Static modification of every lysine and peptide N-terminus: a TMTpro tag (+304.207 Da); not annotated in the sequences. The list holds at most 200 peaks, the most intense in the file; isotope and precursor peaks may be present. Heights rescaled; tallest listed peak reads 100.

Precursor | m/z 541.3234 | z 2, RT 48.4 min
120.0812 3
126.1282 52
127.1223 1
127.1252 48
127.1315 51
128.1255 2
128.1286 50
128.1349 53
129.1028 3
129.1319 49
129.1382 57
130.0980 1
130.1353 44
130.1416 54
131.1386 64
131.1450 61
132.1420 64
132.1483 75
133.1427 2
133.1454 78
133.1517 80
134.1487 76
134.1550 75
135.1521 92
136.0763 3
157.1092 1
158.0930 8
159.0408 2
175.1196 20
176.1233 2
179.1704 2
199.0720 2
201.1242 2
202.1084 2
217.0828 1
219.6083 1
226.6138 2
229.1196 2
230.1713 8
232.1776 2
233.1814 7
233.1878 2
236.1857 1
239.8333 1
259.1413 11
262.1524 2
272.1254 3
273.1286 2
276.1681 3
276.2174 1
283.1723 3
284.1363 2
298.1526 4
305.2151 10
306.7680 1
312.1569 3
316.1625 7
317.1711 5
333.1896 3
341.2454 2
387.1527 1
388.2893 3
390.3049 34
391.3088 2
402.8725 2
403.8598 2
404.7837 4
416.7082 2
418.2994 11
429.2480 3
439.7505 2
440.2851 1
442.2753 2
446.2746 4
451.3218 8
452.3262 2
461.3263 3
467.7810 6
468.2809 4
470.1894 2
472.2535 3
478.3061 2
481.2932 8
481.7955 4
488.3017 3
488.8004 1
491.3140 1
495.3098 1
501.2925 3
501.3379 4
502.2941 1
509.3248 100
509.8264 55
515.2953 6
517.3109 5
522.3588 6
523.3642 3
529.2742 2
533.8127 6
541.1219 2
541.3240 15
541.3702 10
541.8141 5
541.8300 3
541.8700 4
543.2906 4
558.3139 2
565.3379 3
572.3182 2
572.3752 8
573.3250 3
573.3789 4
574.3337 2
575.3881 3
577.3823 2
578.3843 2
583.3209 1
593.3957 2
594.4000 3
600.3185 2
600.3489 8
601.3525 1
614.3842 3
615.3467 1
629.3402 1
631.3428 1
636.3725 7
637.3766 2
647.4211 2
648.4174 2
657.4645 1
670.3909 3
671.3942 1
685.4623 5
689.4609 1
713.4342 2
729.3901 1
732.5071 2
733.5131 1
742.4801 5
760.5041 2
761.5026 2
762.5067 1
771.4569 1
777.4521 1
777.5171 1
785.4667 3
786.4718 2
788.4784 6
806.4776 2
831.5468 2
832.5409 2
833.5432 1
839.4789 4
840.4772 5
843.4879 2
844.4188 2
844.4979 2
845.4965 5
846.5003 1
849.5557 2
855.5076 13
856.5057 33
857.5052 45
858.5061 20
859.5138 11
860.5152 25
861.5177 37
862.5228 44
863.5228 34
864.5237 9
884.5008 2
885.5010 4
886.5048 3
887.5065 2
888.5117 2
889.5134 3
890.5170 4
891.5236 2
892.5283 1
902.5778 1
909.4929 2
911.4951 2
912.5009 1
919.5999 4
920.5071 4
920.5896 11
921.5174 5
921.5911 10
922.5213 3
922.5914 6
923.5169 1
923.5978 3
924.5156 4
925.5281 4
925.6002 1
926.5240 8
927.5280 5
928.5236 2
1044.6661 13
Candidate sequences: {"IM[Oxidation]AIGTR": 0.99}
PTMs: oxidation on M2
Molecular formula: C40[13C]7H85N11[15N]2O13S
Precursor error: +3.4 ppm
Matched intensity: 69%
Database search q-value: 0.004
Protein match: Lethal(2) giant larvae protein homolog 1 (Llgl1, Q80Y17)
Position in protein: 48-54
Neutral mass: 1080.632 Da
Order not fixed by the main ion series: none
Annotated peaks: reporter 126.1282, reporter 127.1223, reporter 127.1252, reporter 127.1315, reporter 128.1255, reporter 128.1286, reporter 128.1349, reporter 129.1319, reporter 129.1382, reporter 130.1353, reporter 130.1416, reporter 131.1386, reporter 131.1450, reporter 132.1420, reporter 132.1483, reporter 133.1427, reporter 133.1454, reporter 133.1517, reporter 134.1487, reporter 134.1550, reporter 135.1521, y1-H2O 157.1092, y1-NH3 158.0930, y1 175.1196, y1 M+1 176.1233, y2-NH3 259.1413, y2 276.1681, whole tag 305.2151, y3-NH3 316.1625, y3 333.1896, a1 390.3049, a1 M+1 391.3088, b1 418.2994, y4-NH3 429.2480, y4 446.2746, b2-CH4SO 501.3379, precursor-CH4SO 2+ 509.3248, precursor-CH4SO 2+ M+1 509.8264, y5 517.3109, precursor 2+ 541.3240, precursor 2+ M+1 541.8300, b2 565.3379, b3-CH4SO 572.3752, b3-CH4SO M+1 573.3789, y6-CH4SO 600.3489, y6-CH4SO M+1 601.3525, b3 636.3725, b3 M+1 637.3766, b4-CH4SO 685.4623, b5-CH4SO 742.4801, b5 806.4776, b6-H2O 889.5134

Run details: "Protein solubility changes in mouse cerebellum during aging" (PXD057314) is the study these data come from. Organism(s): Mus musculus. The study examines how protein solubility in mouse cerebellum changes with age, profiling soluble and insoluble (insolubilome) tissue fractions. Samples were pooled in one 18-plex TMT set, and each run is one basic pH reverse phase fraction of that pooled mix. Cleavage enzyme: trypsin. Fragmentation: HCD; instrument: Orbitrap Exploris 480.